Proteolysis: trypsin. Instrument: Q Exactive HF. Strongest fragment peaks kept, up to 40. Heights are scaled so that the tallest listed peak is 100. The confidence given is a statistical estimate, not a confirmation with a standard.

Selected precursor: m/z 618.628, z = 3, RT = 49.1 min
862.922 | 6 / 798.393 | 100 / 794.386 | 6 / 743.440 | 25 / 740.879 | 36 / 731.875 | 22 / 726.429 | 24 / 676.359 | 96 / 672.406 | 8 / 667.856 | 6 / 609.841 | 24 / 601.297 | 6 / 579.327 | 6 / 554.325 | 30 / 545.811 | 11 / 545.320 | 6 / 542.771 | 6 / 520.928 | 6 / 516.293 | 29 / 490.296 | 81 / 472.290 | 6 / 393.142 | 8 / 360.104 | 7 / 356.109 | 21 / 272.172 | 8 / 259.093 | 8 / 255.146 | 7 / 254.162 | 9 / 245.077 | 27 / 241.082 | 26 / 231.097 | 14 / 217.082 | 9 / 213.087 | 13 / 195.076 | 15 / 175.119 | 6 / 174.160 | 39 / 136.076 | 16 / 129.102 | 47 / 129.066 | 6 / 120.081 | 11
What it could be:
* EEDEDEQPRPIPFPR, confident, 99%
PTMs: none
Calculated mass: 1852.8592 Da
Explained intensity: 73%
Cleavages seen: 10 of 14
Neutral mass: 1852.862 Da
Stretches of unproven order: D5-E6, P8-R9, P10-I11, P12-F13
Assigned peaks:
imm. F 120.081
y1 175.119
internal ED-CO 217.082
a2 231.097
b2-H2O 241.082
internal ED 245.077
y2-H2O 254.162
y2-NH3 255.146
b2 259.093
y2 272.172
b3-H2O 356.109
internal DED 360.104
y8++ 490.296
y4 516.293
y9-NH3++ 545.811
y9++ 554.325
y10-H2O++ 609.841
y11++ 676.359
y6 726.429
y12-H2O++ 731.875
y12++ 740.879
y13++ 798.393
y14++ 862.922